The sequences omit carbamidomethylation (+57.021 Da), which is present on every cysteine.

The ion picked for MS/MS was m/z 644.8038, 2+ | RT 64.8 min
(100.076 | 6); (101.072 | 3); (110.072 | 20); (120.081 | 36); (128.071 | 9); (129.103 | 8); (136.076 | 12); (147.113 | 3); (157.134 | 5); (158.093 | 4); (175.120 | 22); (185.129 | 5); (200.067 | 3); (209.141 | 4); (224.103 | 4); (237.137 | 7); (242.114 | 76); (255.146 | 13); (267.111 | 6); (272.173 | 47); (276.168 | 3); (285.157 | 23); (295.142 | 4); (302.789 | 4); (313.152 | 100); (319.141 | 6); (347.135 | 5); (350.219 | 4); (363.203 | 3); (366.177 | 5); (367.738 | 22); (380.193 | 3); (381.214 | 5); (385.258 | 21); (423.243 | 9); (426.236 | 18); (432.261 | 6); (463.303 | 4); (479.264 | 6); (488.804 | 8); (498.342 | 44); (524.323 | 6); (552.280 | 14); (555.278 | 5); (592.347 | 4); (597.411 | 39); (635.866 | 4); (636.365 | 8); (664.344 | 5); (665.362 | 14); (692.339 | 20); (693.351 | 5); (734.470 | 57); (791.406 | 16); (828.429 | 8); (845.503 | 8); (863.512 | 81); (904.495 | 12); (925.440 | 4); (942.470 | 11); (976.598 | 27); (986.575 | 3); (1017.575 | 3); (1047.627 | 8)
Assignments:
175.12 y1
276.17 y2
552.28 y4
665.36 y5
828.43 y6
942.47 y7
200.07 b2
347.14 b3
158.09 y1-NH3
925.44 y7-NH3
319.14 a3
120.08 imm. F
136.08 imm. Y
Possible peptides:
1. [Formyl]-GNFNYIEFTR: 70%
2. none of these: 30%
Observed mass: 1287.593 Da

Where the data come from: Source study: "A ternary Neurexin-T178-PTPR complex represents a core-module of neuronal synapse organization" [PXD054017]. Species in the dataset: Mus musculus and Rattus norvegicus. Proteolysis: trypsin. Which fragmentation method? HCD.